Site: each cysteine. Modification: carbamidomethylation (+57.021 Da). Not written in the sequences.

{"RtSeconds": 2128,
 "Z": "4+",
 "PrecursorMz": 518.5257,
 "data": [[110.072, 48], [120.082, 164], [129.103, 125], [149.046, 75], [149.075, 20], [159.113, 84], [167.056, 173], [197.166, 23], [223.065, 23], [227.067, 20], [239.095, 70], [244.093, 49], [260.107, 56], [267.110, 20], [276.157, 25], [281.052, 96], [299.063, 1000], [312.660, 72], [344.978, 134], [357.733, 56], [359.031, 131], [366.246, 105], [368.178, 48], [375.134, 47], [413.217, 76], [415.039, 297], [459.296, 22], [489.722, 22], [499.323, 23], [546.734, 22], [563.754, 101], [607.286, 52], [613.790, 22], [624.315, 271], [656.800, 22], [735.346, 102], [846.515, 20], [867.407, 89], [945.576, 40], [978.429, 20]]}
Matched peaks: 276.157 (y2); 413.217 (y3); 624.315 (y5); 312.660 (y5²⁺); 867.407 (y7); 563.754 (y9²⁺); 656.800 (y11²⁺); 499.323 (b4); 846.515 (b7); 945.576 (b8); 129.103 (y1-H2O); 607.286 (y5-NH3); 735.346 (y6-NH3); 368.178 (y6-NH3²⁺); 978.429 (y8-NH3); 489.722 (y8-NH3²⁺); 375.134 (MQD internal); 110.072 (immonium H); 120.082 (immonium F)
Peptide call: KIKELFSVMQDQPNHEK [very strong, 99%]
PTMs: none | Molecular formula: C91H147N25O28S | Calculated monoisotopic mass: 2070.0568 Da | Precursor mass error: +8.1 ppm | Bond coverage: 8 of 16 | Measured neutral mass: 2070.074 Da | Order not fixed by the main ion series: K1-E4, L5-F6, M9-Q10, D11-Q12, P13-N14, E16-K17

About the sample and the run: The sample derives from Homo sapiens. Proteolysis: trypsin. Ion dissociation was performed by HCD.